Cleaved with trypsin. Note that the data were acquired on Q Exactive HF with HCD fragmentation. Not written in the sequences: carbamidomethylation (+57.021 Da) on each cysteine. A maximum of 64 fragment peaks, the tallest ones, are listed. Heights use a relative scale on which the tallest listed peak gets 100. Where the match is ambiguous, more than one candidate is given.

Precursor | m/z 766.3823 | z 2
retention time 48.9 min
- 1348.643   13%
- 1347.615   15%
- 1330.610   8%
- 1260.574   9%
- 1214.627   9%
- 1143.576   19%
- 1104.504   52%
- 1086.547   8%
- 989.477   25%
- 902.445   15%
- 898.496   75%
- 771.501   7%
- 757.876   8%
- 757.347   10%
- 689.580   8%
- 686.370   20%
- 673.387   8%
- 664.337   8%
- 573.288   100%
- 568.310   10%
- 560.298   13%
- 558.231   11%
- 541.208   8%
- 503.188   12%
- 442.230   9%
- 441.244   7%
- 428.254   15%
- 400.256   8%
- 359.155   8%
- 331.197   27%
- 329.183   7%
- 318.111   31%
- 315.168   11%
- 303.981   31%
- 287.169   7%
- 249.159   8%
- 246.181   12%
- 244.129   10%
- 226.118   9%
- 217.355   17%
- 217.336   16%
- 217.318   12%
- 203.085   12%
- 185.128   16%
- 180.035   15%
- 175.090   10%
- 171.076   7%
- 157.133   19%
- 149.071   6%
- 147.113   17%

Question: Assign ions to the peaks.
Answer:
147.113	y1
246.181	y2
573.288	y5
686.370	y6
902.445	y8
989.477	y9
1104.504	y10
1347.615	y13
185.128	b2
329.183	b4
428.254	b5
1330.610	y13-NH3
157.133	a2
400.256	a5
226.118	internal SGV-H2O
244.129	internal SGV
315.168	internal ASGV
359.155	internal SGVD

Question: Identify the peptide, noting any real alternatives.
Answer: LASGVDSSEIPDDVK (90%)
Likely interfering peptide: MADAGGMPQLTQPSK, 2+, precursor 766.37. Ions: b2 203.085, b3 318.111, y3 331.197, b6 503.188, y6 673.387, y8 898.496, y11 1143.576